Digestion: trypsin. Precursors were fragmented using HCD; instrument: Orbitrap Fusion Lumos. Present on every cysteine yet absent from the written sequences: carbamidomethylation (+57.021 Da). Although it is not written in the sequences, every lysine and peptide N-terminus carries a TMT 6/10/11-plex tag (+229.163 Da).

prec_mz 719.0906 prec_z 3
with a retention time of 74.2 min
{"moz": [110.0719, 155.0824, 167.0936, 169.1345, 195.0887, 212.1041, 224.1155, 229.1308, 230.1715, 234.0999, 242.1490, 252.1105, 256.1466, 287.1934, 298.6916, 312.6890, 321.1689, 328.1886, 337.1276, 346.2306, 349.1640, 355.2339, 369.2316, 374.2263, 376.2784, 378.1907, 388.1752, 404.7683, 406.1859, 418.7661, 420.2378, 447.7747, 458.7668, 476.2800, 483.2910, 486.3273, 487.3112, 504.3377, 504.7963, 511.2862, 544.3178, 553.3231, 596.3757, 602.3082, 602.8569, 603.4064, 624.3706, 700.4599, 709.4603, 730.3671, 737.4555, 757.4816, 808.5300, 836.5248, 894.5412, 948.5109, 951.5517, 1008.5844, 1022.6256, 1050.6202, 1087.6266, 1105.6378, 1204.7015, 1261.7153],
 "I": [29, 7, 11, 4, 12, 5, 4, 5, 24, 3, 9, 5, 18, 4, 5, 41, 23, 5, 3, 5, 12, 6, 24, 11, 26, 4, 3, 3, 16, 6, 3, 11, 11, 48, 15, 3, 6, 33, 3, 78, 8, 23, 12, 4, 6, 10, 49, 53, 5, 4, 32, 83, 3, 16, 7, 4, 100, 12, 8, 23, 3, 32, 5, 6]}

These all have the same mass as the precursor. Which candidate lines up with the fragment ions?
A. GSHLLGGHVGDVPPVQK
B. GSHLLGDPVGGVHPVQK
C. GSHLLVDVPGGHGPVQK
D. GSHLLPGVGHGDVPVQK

C
Matched b and y ions by option: 14 for A, 15 for B, 27 for C and 12 for D.

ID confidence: 99%
Fragment assignments:
- 110.0719: immonium H
- 155.0824: int. PG
- 167.0936: int. GH-CO
- 195.0887: int. GH
- 212.1041: int. PGG
- 230.1715: tag ion
- 252.1105: int. GGH
- 256.1466: b3++
- 287.1934: b1
- 312.6890: b4++
- 328.1886: int. LVD
- 346.2306: a2
- 349.1640: int. PGGH
- 369.2316: b5++
- 374.2263: b2
- 376.2784: y1
- 406.1859: int. PGGHG
- 418.7661: b6++
- 447.7747: y6++
- 476.2800: b7++
- 483.2910: a3
- 486.3273: y2-H2O
- 487.3112: y2-NH3
- 504.3377: y2
- 504.7963: y8++
- 511.2862: b3
- 553.3231: y9++
- 596.3757: a4
- 602.8569: b10++
- 603.4064: y3
- 624.3706: b4
- 700.4599: y4
- 709.4603: a5
- 737.4555: b5
- 757.4816: y5
- 808.5300: a6
- 836.5248: b6
- 894.5412: y6
- 951.5517: b7
- 1008.5844: y8
- 1022.6256: a8
- 1050.6202: b8
- 1105.6378: y9
- 1204.7015: b10
- 1261.7153: b11